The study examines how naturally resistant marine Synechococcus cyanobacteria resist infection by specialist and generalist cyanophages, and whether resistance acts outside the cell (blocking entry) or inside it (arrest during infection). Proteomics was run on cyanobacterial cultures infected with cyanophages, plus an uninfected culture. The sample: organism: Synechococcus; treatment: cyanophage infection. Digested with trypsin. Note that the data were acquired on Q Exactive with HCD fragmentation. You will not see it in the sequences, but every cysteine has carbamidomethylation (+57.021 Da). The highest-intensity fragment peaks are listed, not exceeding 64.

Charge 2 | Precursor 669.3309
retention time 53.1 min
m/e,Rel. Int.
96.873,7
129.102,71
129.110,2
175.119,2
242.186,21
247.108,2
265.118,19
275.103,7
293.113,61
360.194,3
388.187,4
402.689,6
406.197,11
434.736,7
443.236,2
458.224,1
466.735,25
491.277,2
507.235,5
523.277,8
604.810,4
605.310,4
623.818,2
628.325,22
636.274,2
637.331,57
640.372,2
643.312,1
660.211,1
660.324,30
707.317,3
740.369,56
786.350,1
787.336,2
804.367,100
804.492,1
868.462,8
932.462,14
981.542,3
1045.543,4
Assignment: EYIKPAEQGM(ox)R
Assignment confidence: 0.99
Modified residues: oxidation on M10
Chemical formula: C57H92N16O19S
Calculated mass: 1336.6445 Da
Mass error: +2.0 ppm
Matched intensity: 81%
Backbone bonds with an ion: 8 of 10
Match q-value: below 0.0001
Order taken from the database: Q8-M10
Interpreted peaks: 175.12 y(1); 242.19 internal IK; 265.12 a(2); 275.10 b(2)-H2O; 293.11 b(2); 388.19 b(3)-H2O; 402.69 y(7)++; 406.20 b(3); 434.74 y(8)-CH4SO++; 443.24 y(4)-CH4SO; 458.22 y(8)-NH3++; 466.74 y(8)++; 491.28 y(9)-CH4SO++; 507.24 y(4); 523.28 y(9)++; 604.81 y(10)++; 605.31 y(10)++ 13C; 636.27 y(5); 637.33 prec-CH4SO++; 643.31 y(6)-CH4SO; 660.32 prec-H2O++; 707.32 y(6); 740.37 y(7)-CH4SO; 786.35 y(7)-H2O; 787.34 y(7)-NH3; 804.37 y(7); 868.46 y(8)-CH4SO; 932.46 y(8); 981.54 y(9)-CH4SO; 1045.54 y(9)